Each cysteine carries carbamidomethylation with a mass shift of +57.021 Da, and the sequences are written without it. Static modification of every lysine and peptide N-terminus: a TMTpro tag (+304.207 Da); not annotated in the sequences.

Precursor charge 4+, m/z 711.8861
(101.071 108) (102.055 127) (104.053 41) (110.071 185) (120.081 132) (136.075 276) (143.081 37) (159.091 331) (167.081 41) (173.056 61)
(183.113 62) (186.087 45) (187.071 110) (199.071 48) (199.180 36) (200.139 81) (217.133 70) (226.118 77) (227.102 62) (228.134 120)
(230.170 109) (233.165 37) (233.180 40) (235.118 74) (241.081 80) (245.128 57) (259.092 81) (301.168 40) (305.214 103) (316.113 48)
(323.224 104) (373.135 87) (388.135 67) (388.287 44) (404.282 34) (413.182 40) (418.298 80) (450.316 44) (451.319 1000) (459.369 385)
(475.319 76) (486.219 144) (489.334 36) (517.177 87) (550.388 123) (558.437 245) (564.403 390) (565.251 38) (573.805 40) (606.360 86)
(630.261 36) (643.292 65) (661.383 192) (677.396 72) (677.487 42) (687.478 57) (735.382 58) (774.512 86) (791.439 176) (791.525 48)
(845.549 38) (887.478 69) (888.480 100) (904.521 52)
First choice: LDDSYSEAVRQNEELNLLK
Match confidence: high
Lower-ranked matches: none in contention
Elemental formula: C111[13C]14H204N28[15N]4O42
Calculated mass: 2843.5162 Da
Cleavages seen: 6 of 18
Protein match: Kinectin (KTN1, Q86UP2)
Location: 1241-1259
Neutral mass: 2843.515 Da
Fragment ions: imm(Q) (101.071) | imm(E) (102.055) | imm(Y) (136.075) | whole tag (305.214) | int(NEE) (373.135) | b1 (418.298) | y1 (451.319) | int(NEEL) (486.219) | y2 (564.403) | y3 (677.487) | b4 (735.382) | y4 (791.525)

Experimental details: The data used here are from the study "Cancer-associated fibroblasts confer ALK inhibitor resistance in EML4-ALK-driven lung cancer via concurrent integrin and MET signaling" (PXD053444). In terms of species, the sample is from Homo sapiens. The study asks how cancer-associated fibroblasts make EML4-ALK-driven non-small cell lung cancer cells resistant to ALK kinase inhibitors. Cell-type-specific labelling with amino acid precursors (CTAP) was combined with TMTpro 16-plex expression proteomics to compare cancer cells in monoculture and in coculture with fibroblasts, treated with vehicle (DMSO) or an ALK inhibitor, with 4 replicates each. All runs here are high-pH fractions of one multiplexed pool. Experimental condition: run type: fraction series; extract: whole proteome (no phospho-enrichment); tmt channels: vehicle (DMSO) or ALK inhibitor (AL1), monoculture or coculture with fibroblasts, 4 replicates each; fraction: 11. Enzyme: trypsin. MS instrument: Q Exactive | fragmentation: HCD.